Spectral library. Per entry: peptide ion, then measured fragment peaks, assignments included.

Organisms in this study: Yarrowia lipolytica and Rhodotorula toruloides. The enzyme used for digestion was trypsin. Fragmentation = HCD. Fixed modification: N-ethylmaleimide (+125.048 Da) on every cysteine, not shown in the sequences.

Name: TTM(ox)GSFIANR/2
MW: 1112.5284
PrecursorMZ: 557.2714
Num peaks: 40
110.071 17
129.102 10
130.086 11
136.075 8
147.112 12
148.214 11
148.226 19
175.105 8 a2
175.119 13 y1
178.320 11
200.138 6
203.102 11 b2
289.162 11 y2
324.130 11
360.197 16 y3
387.182 16
424.223 10 y8-CH4SO²⁺
456.221 16 y8²⁺
463.766 39
473.282 7 y4
491.257 9
494.255 8
506.751 7 y9²⁺
526.253 17
529.292 100
547.792 15
548.280 22
581.331 9
620.354 17 y5
656.338 21
660.399 14
682.381 8
707.386 16 y6
764.405 41 y7
788.464 11
789.465 25
847.438 8 y8-CH4SO
882.461 7
884.440 7
911.435 27 y8
How sure: 0.99

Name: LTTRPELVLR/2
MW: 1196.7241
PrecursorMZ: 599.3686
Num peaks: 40
110.071 7
120.080 8
129.101 8
149.836 8
149.850 7
158.092 6 y1-NH3
171.148 27
175.118 53 y1
178.324 19
187.070 8
187.143 8 a2
199.143 15
215.138 9 b2
271.176 16 y2-NH3
314.170 9
472.286 14 b4
483.791 7 y8-NH3²⁺
492.300 7 y8²⁺
500.357 19 y4
529.297 10
534.310 6 y9-NH3²⁺
577.357 50
581.855 8
589.813 11
590.364 100 precursor-H2O²⁺
685.321 7
698.384 21 b6
700.364 25
726.452 60 y6
811.468 14 b7
813.452 9
879.447 8
882.542 8 y7
884.489 8
910.536 38 b8
966.574 18 y8-NH3
995.629 16 a9
999.510 45
1023.621 43 b9
1041.631 7
How sure: 0.99

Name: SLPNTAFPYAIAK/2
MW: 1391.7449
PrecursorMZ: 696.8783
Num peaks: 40
129.101 13 y1-H2O
136.075 4 Imm-Y
147.111 4 y1
173.127 16 a2
178.314 9
201.121 4 b2
212.102 20 internal-PN
218.149 6 y2
235.142 6
292.166 5
295.139 5 internal-PNT-H2O
313.148 10 internal-PNT
340.165 4
366.174 4
384.188 9 internal-PNTA
484.810 10
485.313 11
531.257 6 internal-PNTAF
558.355 5
566.284 4
587.816 39 y11-H2O²⁺
588.308 17 y11-NH3²⁺
596.821 100 y11²⁺
662.386 36 y6
671.443 9
784.530 9
809.456 30 y7
871.562 7
872.580 4
880.493 13 y8
903.461 4
968.614 15
969.618 22
981.542 27 y9
1004.525 4
1077.580 4 y10-H2O
1095.589 16 y10
1118.544 6
1119.541 6
1192.636 16 y11
How sure: 0.99

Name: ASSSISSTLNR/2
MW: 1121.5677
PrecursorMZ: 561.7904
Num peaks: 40
110.070 17
129.101 15
131.081 6 a2
136.074 15
147.112 10
159.075 11 b2
175.118 19 y1
178.318 7
201.123 6 internal-SI
207.111 7
218.149 7
228.098 8 b3-H2O
259.139 7
262.149 6
270.143 8
297.118 13
315.129 13 b4-H2O
357.178 6
375.234 11
410.206 6
428.216 8 b5-H2O
447.724 7
465.159 7
473.750 7 y9-H2O²⁺
497.306 13
503.296 7 y4
543.281 7
544.273 9
590.324 18 y5
603.272 25
655.327 6
677.355 100 y6
689.346 7
742.362 8
748.343 8
773.381 6
790.436 25 y7
796.417 9
877.470 26 y8
964.499 16 y9
How sure: 0.99

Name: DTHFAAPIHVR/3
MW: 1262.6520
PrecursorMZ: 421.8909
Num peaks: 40
110.071 44 Imm-H
120.080 11 Imm-F
144.065 5
175.119 18 y1
183.149 11
189.087 7 a2
191.117 10 internal-FA-CO
206.126 29 y3²⁺
219.112 14 internal-FA
239.114 5 internal-TH
257.139 5 internal-HF-CO
272.630 5
274.187 28 y2
285.135 9 internal-HF
310.114 5
311.195 52 y5²⁺
335.152 5
336.130 10 b3-H2O
346.714 13 y6²⁺
349.866 42 y9³⁺
354.141 20 b3
370.671 7 b7²⁺
372.201 5
382.231 5 y7²⁺
383.549 11 y10³⁺
394.219 5 y3-NH3
411.246 100 y3
415.887 6 precursor-H2O³⁺
427.209 17 b8²⁺
455.767 10 y8²⁺
501.210 11 b4
524.328 31 y4
572.247 31 b5
615.289 6 a6
621.383 51 y5
625.274 7 b6-H2O
643.284 67 b6
692.420 16 y6
763.456 15 y7
910.526 6 y8
How sure: 0.99